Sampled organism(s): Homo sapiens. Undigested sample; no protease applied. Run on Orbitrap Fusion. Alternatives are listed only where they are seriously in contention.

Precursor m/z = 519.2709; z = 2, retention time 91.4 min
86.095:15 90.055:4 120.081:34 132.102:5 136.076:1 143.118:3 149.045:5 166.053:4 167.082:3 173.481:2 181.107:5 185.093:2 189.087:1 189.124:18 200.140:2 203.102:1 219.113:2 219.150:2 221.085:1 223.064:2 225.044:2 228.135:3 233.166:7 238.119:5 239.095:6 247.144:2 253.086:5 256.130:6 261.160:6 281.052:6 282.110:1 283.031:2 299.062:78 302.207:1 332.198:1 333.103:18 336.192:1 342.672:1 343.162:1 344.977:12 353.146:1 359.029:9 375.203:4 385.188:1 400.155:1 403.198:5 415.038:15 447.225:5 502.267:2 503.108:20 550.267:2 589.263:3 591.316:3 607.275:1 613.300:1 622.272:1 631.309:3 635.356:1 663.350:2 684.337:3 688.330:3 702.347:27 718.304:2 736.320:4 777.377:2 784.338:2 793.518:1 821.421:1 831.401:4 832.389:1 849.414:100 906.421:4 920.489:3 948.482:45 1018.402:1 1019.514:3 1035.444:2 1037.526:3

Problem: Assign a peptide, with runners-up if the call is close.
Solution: FLADPSAFVA (prob. 99%)

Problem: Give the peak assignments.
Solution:
Imm-L/I: 86.095
y1: 90.055
Imm-F: 120.081
int(PS-H2O): 167.082
int(PS): 185.093
y2: 189.124
int(AF): 219.113
int(FV-CO): 219.150
a2: 233.166
int(PSA-H2O): 238.119
int(FV): 247.144
int(PSA): 256.130
b2: 261.160
b3: 332.198
y3: 336.192
int(PSAF): 403.198
b4: 447.225
int(PSAFV): 502.267
y6: 591.316
b6-H2O: 613.300
b6: 631.309
b7-H2O: 684.337
y7-H2O: 688.330
b7: 702.347
y8: 777.377
a8: 821.421
b8-H2O: 831.401
b8: 849.414
a9: 920.489
b9: 948.482
precursor: 1037.526

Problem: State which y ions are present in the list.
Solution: y1, y2, y3, y6 and y8.

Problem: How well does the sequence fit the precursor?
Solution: The error is +4.1 ppm, given a calculated m/z of 519.2687.

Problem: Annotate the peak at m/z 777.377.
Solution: Ion: y8. m/z: 777.377. Corresponds to the last 8 residues (ADPSAFVA), charge 1+.